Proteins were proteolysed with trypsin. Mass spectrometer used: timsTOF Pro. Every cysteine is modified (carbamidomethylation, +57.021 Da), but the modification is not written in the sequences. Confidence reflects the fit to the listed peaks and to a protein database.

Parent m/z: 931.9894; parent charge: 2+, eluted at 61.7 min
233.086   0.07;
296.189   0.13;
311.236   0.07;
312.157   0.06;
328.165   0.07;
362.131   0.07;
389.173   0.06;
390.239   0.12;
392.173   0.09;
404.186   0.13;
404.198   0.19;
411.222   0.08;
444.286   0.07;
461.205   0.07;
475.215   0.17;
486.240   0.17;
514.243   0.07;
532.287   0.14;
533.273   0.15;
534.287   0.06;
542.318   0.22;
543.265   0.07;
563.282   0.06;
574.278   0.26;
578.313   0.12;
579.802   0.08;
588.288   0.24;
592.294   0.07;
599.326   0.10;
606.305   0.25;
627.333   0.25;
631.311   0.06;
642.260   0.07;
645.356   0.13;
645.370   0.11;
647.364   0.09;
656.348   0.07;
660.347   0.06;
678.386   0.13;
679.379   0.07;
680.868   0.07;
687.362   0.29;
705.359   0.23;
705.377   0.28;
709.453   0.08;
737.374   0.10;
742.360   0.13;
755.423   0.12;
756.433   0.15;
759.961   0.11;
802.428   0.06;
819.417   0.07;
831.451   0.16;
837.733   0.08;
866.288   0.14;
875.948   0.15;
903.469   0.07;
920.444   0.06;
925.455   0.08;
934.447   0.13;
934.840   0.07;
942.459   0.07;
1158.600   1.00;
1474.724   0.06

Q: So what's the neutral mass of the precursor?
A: First m/z − 1.00728, then × 2: 1861.964 Da.

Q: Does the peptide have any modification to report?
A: No reportable modification.

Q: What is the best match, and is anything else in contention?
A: ILYDTVPVMWLKPCK
Probability: 0.99

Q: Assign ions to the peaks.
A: 328.165 (int PVM), 390.239 (b3), 404.198 (y3), 514.243 (int PVMW), 532.287 (y4), 578.313 (a5), 579.802 (y9 2+), 588.288 (b5-H2O), 606.305 (b5), 645.370 (y5), 687.362 (b6-H2O), 705.377 (b6), 737.374 (y12 2+), 755.423 (int PVMWLK), 802.428 (b7), 831.451 (y6), 1158.600 (y9)